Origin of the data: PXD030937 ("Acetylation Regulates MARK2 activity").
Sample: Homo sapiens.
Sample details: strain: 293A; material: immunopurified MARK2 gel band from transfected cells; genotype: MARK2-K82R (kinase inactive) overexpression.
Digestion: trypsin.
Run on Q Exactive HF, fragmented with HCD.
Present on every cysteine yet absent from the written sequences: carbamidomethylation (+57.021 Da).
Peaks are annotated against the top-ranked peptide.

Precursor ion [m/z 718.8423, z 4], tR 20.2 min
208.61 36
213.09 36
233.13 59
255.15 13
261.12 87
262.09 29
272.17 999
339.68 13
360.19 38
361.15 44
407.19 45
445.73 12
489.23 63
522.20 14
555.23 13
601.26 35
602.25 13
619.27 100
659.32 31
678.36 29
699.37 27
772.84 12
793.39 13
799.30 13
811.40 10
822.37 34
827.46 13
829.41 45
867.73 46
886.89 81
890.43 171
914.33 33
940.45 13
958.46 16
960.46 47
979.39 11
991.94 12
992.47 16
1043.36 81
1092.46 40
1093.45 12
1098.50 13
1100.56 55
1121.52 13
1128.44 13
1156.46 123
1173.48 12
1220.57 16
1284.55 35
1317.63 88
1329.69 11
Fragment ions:
y2	272.17
y5	678.36
y5^2+	339.68
y6	793.39
y7	890.43
y7^2+	445.73
y9	1100.56
b2	262.09
b3	361.15
b5	555.23
b7	799.30
b8	914.33
b9	1043.36
b9^2+	522.20
b10	1156.46
b11	1284.55
b13^2+	772.84
b14^2+	822.37
b15^2+	886.89
b17^2+	991.94
b22^3+	867.73
y2-NH3	255.15
b10-CH4SO	1092.46
int. PD	213.09
int. PY-CO	233.13
int. PY	261.12
int. PYV	360.19
int. DYK	407.19
int. PYVE	489.23
int. PDYKD	619.27
int. PYVEPL	699.37
Ranked matches: {"M(ox)NVGHEDDELKPYVEPLPDYKDPR": "high"}
Mods: oxidation on M1
Chemical formula: C126H190N32O43S
Mass error: +0.5 ppm
Matched intensity: 84%
Bond coverage: 15 of 23
Protein match: Serine/threonine-protein kinase MARK2 (MARK2, Q7KZI7)
Position in protein: 304-327
Measured neutral mass: 2871.340 Da
Specificity: one end was not made by the enzyme
Stretches of unproven order: M1-N2, G4-H5, E6-D7, P12-Y13, P16-L17, Y20-D22, P23-R24